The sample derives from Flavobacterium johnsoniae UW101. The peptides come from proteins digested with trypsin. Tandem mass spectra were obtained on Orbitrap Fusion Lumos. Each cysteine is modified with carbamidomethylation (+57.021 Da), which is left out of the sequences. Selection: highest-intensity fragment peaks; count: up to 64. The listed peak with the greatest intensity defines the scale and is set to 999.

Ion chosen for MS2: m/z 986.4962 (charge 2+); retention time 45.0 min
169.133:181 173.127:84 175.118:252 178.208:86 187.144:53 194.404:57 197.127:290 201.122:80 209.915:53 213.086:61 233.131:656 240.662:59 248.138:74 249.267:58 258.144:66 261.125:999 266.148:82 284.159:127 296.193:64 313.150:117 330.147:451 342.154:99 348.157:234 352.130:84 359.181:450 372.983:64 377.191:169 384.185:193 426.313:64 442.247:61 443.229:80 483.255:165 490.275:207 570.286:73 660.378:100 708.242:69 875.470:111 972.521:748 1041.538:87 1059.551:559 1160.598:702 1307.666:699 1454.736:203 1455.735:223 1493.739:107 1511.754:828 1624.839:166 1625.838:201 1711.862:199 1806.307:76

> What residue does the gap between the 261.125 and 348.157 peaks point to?
Measured gap 87.032 versus residue mass 87.032: a match to serine (S).

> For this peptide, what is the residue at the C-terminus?
Residue: arginine (R).

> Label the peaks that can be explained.
175.118: y1, 377.191: y2, 490.275: y3, 660.378: y5, 875.470: y7, 972.521: y8, 1059.551: y9, 1160.598: y10, 1307.666: y11, 1454.736: y12, 1511.754: y13, 1624.839: y14, 1711.862: y15, 261.125: b2, 348.157: b3, 359.181: y2-H2O, 1041.538: y9-H2O, 1493.739: y13-H2O, 197.127: b2-CH4SO, 284.159: b3-CH4SO, 330.147: b3-H2O, 443.229: b4-H2O, 233.131: a2, 173.127: internal LS-CO, 201.122: internal LS, 258.144: internal SIG, 313.150: internal PSQ, 384.185: internal PSQA, 483.255: internal PSQAV, 1455.735: y12 iso1, 1625.838: y14 iso1

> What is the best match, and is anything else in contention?
M(+15.99)LSIGFFTSPSQAVIW(+15.99)R
Match confidence: strong, 90%

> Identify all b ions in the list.
b2 and b3.